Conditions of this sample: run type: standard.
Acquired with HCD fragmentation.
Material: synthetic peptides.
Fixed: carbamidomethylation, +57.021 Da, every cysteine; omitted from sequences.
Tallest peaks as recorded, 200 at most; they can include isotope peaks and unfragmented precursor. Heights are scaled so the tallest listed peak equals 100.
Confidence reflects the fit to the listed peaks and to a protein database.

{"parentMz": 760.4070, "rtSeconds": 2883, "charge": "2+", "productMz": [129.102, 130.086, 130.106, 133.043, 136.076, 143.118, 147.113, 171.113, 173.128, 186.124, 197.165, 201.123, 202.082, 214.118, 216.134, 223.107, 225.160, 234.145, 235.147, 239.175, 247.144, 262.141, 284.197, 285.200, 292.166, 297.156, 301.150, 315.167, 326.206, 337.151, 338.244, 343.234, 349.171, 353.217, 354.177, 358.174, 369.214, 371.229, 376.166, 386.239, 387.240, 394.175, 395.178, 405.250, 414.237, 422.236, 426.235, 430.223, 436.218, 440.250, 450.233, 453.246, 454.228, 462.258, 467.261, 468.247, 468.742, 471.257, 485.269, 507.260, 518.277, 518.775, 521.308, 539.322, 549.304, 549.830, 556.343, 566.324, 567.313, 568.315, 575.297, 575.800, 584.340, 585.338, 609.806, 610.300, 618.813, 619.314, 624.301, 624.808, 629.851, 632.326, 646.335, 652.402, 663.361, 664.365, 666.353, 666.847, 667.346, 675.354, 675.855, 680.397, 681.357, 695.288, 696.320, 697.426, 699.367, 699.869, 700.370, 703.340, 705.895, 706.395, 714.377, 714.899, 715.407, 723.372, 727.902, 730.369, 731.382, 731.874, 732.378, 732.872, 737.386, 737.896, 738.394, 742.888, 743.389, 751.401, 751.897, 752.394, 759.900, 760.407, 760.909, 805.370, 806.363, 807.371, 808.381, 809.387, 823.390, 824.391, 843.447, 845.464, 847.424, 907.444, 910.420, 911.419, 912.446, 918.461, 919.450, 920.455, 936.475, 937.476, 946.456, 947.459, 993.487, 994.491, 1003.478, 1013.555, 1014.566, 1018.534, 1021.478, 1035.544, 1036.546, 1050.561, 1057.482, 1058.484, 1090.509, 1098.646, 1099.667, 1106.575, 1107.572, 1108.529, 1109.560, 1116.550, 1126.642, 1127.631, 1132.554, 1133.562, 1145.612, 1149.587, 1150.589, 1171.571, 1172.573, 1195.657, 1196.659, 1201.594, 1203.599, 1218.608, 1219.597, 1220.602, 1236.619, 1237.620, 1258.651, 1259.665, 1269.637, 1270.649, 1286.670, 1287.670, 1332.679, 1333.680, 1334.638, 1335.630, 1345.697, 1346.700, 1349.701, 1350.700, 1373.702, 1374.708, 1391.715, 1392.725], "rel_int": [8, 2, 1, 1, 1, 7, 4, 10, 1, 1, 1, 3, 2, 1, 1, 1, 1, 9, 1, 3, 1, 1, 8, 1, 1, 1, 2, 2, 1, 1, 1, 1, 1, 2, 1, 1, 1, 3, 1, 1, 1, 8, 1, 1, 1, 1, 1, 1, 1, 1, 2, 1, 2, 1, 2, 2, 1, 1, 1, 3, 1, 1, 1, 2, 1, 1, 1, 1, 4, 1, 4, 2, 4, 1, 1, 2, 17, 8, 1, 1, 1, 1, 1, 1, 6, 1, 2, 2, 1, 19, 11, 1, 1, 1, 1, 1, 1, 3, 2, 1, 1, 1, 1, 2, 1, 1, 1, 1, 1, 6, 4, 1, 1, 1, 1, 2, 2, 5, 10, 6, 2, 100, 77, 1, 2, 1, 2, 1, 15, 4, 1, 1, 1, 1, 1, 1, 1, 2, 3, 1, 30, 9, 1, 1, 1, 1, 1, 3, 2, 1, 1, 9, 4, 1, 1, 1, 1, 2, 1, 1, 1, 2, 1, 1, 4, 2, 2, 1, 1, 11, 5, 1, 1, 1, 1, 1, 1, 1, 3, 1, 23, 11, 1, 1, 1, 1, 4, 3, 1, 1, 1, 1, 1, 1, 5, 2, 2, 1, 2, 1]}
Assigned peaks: y1-H2O (129.102) | y1-NH3 (130.086) | y1-H2O 13C (130.106) | Imm-C(cam) (133.043) | a2 (143.118) | y1 (147.113) | b2 (171.113) | internal-LS-CO (173.128) | internal-NV-CO (186.124) | internal-LS (201.123) | internal-SN (202.082) | internal-NV (214.118) | y2-H2O (216.134) | y2 (234.145) | y2 13C (235.147) | b3 (284.197) | b3 13C (285.200) | internal-LSN-H2O (297.156) | internal-SNV (301.150) | internal-LSN (315.167) | a4 (343.234) | b4-H2O (353.217) | b4 (371.229) | y3-H2O (376.166) | y3 (394.175) | y3 13C (395.178) | internal-LSNV (414.237) | internal-LCR (430.223) | b5-H2O (467.261) | b5-NH3 (468.247) | y7++ (468.742) | b5 (485.269) | y4 (507.260) | y8++ (518.277) | y8++ 13C (518.775) | a6 (556.343) | b6-H2O (566.324) | b6-NH3 (567.313) | b6-NH3 13C (568.315) | y9++ (575.297) | y9++ 13C (575.800) | b6 (584.340) | b6 13C (585.338) | y10-H2O++ (609.806) | y10-NH3++ (610.300) | y10++ (618.813) | y10++ 13C (619.314) | y5-NH3 (646.335) | y5 (663.361) | y5 13C (664.365) | y11-H2O++ (666.353) | y11-NH3++ (666.847) | y11-NH3++ 13C (667.346) | y11++ (675.354) | y11++ 13C (675.855) | b7-NH3 (680.397) | b7 (697.426) | precursor-H2O++ (751.401) | precursor-NH3++ (751.897) | precursor-NH3++ 13C (752.394) | precursor++ (760.407) | precursor++ 13C (760.909) | y6-NH3 (806.363) | y6-NH3 13C (807.371) | y6 (823.390) | y6 13C (824.391) | y7-H2O (918.461) | y7-NH3 (919.450) | y7-NH3 13C (920.455) | y7 (936.475) | y7 13C (937.476) | b9 (1013.555) | b9 13C (1014.566) | y8 (1035.544) | y8 13C (1036.546) | a10 (1098.646) | b10 (1126.642) | y9-NH3 (1132.554) | y9-NH3 13C (1133.562) | y9 (1149.587) | y9 13C (1150.589) | y10-H2O (1218.608) | y10-NH3 (1219.597) | y10-NH3 13C (1220.602) | y10 (1236.619) | y10 13C (1237.620) | b11-NH3 (1269.637) | b11 (1286.670) | b11 13C (1287.670) | y11-NH3 (1332.679) | y11-NH3 13C (1333.680) | y11 (1349.701) | y11 13C (1350.700) | b12 (1373.702) | b12 13C (1374.708)
Suggested sequence: GLLSNVLCRLCSK
Probability: 0.99
Runners-up: n/a
Modified residues: only the fixed ones | Theoretical neutral mass: 1518.8011 Da | Intensity explained: 83% | Precursor neutral mass: 1518.799 Da